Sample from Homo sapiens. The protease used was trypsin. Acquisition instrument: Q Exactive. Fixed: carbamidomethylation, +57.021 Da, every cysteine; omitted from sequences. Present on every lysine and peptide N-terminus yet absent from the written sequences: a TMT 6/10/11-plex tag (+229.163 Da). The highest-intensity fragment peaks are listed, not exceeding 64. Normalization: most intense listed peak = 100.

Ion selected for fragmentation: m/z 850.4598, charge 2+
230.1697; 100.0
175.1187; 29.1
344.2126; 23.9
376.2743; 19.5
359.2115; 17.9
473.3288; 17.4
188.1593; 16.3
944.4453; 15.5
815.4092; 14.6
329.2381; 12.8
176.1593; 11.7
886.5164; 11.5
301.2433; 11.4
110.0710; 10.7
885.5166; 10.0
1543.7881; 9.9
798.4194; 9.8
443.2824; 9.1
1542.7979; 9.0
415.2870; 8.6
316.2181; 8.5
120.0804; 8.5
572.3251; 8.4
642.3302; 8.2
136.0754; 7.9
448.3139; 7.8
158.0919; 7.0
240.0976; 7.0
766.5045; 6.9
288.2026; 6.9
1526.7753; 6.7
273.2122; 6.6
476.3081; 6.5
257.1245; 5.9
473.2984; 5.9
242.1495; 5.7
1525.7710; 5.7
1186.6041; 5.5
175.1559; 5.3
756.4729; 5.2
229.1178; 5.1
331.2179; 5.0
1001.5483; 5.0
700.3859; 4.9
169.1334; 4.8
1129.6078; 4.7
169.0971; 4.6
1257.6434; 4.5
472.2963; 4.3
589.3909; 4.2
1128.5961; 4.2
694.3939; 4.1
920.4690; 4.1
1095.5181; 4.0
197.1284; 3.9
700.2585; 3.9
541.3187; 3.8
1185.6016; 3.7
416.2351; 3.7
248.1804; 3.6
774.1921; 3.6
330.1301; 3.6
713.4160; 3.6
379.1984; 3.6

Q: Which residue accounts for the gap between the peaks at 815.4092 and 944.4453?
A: Delta = 129.0361; match: glutamate (E) (residue mass 129.0426).

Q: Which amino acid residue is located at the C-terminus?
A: Arginine (R)

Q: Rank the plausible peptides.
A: NVEQDELQQVIR
Estimated probability: 0.99

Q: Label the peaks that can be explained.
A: {"158.0919": "y1-NH3", "175.1187": "y1", "230.1697": "intact tag", "288.2026": "y2", "316.2181": "a1", "344.2126": "b1", "415.2870": "a2", "443.2824": "b2", "572.3251": "b3", "700.3859": "b4", "756.4729": "y6", "815.4092": "b5", "885.5166": "y7", "944.4453": "b6", "1128.5961": "y9", "1129.6078": "y9+i", "1185.6016": "b8", "1257.6434": "y10"}